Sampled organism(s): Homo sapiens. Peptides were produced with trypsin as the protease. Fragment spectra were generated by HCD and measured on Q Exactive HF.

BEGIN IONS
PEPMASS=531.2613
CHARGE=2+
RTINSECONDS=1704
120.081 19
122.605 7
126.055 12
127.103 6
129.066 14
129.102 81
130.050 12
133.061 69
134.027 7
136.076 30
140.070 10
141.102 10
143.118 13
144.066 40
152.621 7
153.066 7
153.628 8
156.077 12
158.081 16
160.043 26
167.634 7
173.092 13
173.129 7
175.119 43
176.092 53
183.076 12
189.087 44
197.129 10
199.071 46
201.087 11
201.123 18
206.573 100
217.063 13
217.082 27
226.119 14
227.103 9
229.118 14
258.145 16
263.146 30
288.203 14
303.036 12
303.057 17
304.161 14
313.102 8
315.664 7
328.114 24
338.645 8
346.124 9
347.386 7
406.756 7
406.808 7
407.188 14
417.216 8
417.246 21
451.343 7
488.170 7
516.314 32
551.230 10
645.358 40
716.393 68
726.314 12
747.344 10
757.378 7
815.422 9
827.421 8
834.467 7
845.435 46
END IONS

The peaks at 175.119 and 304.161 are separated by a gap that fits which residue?
gap=129.042; residue=glutamate (E); residue mass=129.043

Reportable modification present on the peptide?
No modification to report.

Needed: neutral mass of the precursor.
Result 1060.508 Da; calc: (m/z − 1.00728) × 2.

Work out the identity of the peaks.
y1 175.119, y2 304.161, y3 417.246, y4 516.314, y5 645.358, y6 716.393, y7 845.435, b2 217.082, b3 346.124, y7-H2O 827.421, b2-H2O 199.071, b3-H2O 328.114, a2 189.087

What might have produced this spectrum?
  DTEAEVLER (prob. 0.99)

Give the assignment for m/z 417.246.
Peak at m/z 417.246, assigned y3: the last 3 residues (LER), charge 1+.

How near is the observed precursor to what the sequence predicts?
The error is +4.1 ppm, given a calculated m/z of 531.2591.

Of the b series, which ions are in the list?
b2 and b3.

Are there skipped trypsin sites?
Missed cleavages: none.